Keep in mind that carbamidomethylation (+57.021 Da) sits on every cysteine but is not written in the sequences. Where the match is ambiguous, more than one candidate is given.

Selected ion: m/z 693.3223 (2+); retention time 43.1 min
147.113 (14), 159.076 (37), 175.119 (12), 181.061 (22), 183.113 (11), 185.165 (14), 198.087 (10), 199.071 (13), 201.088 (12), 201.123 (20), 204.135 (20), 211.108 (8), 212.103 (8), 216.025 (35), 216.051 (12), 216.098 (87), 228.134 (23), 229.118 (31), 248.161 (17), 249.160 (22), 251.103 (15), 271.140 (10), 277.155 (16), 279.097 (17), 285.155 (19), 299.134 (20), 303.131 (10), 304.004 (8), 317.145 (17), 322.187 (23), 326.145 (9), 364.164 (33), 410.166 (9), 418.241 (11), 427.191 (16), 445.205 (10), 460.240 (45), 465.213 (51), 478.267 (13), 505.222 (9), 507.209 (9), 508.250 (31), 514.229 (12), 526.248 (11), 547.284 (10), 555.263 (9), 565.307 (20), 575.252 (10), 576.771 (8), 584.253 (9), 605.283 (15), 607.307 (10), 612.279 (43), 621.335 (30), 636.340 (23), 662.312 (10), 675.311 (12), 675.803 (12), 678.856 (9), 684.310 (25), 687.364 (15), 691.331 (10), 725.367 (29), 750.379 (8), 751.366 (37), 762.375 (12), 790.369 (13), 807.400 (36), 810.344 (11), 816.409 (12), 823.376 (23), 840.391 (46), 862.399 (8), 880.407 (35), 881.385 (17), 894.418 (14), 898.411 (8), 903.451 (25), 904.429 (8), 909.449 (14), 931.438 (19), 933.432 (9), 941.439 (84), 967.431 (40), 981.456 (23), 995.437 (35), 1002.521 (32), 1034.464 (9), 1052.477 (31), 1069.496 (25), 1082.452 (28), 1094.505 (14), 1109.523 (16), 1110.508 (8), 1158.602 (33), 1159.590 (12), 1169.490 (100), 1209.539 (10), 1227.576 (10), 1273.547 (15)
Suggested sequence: TGGTQTDLFTCGK
Assignment confidence: firm, 99%
Calculated monoisotopic mass: 1384.6293 Da
Precursor mass error: +0.6 ppm
Bonds covered: 11 of 12
Identified fragments: 147.11 (y1); 204.14 (y2); 364.16 (y3); 465.21 (y4); 612.28 (y5); 725.37 (y6); 840.39 (y7); 941.44 (y8); 1069.50 (y9); 1227.58 (y11); 159.08 (b2); 216.10 (b3); 317.15 (b4); 445.21 (b5); 1052.48 (y9-NH3); 526.25 (y9-H2O++); 576.77 (y10-H2O++); 605.28 (y11-H2O++); 198.09 (b3-H2O); 299.13 (b4-H2O); 427.19 (b5-H2O); 684.31 (precursor-H2O++)
Further peaks fit a co-eluting peptide: SQSDCGELGEFR, charge 2, m/z 692.79; its peaks: 175.12 (y1); 303.13 (b3); 322.19 (y2); 508.25 (y4); 621.34 (y5); 750.38 (y6); 807.40 (y7); 967.43 (y8); 1082.45 (y9); 1169.49 (y10)

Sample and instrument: The sample is from Bos taurus. The sample: material: testes parenchyma. Cleaved with trypsin. How were the spectra acquired? On Q Exactive, using HCD.